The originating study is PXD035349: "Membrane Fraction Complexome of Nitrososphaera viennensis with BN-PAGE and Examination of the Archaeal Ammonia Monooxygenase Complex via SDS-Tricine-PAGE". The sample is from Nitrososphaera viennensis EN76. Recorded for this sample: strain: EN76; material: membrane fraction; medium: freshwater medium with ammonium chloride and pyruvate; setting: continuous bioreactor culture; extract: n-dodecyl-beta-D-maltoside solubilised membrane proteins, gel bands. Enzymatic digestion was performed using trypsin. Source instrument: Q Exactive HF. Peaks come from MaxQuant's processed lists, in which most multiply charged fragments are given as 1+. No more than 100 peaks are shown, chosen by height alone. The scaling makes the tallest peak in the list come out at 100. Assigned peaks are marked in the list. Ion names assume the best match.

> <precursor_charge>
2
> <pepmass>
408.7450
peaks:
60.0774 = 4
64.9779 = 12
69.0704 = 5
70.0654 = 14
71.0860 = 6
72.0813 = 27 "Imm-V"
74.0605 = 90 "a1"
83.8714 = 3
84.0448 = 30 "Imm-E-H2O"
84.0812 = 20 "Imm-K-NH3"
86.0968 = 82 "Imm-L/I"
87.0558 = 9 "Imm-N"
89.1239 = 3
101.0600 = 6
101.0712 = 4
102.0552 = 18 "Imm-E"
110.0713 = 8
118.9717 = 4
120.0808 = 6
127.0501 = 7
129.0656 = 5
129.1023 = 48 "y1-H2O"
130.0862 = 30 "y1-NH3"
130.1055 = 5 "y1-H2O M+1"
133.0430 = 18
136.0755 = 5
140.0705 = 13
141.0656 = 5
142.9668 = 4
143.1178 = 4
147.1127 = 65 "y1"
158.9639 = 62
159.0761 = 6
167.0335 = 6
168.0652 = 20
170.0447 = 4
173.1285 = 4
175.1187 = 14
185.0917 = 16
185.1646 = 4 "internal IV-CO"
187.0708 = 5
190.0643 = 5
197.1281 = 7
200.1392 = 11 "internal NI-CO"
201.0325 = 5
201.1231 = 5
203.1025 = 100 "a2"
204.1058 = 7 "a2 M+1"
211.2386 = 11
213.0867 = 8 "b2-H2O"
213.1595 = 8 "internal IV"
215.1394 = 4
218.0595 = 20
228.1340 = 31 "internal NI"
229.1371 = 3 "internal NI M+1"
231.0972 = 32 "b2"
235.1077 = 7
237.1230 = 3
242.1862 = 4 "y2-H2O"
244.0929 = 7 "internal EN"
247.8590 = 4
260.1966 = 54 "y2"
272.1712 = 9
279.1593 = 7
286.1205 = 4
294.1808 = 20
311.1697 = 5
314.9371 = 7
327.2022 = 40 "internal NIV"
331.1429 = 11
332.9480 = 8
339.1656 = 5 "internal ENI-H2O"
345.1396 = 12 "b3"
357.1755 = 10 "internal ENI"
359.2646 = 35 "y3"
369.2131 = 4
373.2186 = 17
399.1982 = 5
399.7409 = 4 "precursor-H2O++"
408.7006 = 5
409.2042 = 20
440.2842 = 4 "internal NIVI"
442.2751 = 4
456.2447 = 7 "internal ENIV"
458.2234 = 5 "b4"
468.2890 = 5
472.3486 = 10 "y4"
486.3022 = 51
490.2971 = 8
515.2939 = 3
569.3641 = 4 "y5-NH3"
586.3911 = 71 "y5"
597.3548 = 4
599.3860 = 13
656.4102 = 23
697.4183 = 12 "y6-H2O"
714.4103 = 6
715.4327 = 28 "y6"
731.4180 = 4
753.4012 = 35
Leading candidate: TENIVIK [99%]
Mods: none
Chemical formula: C36H65N9O12
Precursor error: +0.2 ppm
Backbone bonds with an ion: 6 of 6
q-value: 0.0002
Protein's organism: Nitrososphaera viennensis